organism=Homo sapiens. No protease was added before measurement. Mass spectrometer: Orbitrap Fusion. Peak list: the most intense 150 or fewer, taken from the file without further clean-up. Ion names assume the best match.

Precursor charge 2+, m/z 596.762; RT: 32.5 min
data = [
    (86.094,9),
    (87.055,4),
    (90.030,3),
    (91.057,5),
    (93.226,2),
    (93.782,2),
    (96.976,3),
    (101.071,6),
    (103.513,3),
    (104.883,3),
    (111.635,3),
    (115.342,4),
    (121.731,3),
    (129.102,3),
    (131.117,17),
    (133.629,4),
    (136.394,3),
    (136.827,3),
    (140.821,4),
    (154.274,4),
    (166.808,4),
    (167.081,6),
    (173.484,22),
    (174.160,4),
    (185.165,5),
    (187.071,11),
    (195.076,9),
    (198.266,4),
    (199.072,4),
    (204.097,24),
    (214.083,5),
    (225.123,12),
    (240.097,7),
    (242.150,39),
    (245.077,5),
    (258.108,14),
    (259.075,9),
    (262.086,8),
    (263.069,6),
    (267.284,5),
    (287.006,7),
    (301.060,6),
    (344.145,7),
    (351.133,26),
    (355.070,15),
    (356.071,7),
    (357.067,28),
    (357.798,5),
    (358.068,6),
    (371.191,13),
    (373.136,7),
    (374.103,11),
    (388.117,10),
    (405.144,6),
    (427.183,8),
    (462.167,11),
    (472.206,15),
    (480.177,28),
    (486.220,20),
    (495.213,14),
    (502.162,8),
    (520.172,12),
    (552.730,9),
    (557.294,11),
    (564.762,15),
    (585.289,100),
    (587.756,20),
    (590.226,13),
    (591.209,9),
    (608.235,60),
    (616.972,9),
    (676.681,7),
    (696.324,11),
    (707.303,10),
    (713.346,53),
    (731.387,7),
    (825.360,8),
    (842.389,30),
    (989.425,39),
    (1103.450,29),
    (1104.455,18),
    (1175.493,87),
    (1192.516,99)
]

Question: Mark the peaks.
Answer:
87.055 N immonium
101.071 Q immonium
187.071 y2-NH3+
204.097 y2+
225.123 b2-NH3+
240.097 internal QE-H2O
242.150 b2+
245.077 internal ED
258.108 internal QE
262.086 internal M(+15.99)N
344.145 internal EDV
351.133 y3+
371.191 b3+
373.136 internal QED
405.144 internal QEM(+15.99)
462.167 y4-H2O+
472.206 internal QEDV
480.177 y4+
486.220 b4+
557.294 a5+
564.762 parent-CH4SO++
585.289 b5+
587.756 parent-H2O++
590.226 y5-H2O+
591.209 y5-NH3+
608.235 y5+
696.324 b6-NH3+
707.303 y6+
713.346 b6+
825.360 b7-NH3+
842.389 b7+
989.425 b8+
1192.516 parent+

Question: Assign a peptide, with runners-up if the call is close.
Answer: {"LQEDVQEM(+15.99)NA": "99%"}

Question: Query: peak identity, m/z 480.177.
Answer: m/z 480.177 is identified as y4+, representing the last 4 residues (EMNA), charge 1+.

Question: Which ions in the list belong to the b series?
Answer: b2, b3, b4, b5, b6, b7 and b8.

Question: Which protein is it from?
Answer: 5-aminolevulinate synthase, non-specific, mitochondrial (ALAS1, P13196), residues 130 to 139.

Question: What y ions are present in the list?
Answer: y2, y3, y4, y5 and y6.